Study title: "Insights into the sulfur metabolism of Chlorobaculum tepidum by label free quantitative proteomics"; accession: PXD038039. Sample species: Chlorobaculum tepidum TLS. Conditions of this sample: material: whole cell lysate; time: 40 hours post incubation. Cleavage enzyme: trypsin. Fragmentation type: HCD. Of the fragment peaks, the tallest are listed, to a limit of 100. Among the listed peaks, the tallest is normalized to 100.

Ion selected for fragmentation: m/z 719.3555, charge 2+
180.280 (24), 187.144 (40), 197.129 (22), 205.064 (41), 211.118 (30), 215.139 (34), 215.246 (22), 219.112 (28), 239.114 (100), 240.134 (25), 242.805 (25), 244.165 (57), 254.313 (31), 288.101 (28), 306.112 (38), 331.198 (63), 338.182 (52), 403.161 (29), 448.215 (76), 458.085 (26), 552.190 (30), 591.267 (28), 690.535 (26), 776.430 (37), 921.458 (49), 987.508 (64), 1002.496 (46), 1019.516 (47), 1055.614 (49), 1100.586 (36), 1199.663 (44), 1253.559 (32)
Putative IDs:
- GM[+15.9949]TLDQAFNISPK (confidence 99%)
Formula: C62H100N16O21S
Calculated mass: 1436.6970 Da
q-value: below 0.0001
Source protein: IscU protein (iscU, Q8KB04)
Protein's organism: Chlorobaculum tepidum
Residues the ladder does not order: G1-M2, D5-Q6, A7-I10, P12-K13
Explained peaks:
m/z 205.064: b2
m/z 244.165: y2
m/z 288.101: b3-H2O
m/z 306.112: b3
m/z 331.198: y3
m/z 776.430: y7
m/z 1002.496: y9-NH3
m/z 1019.516: y9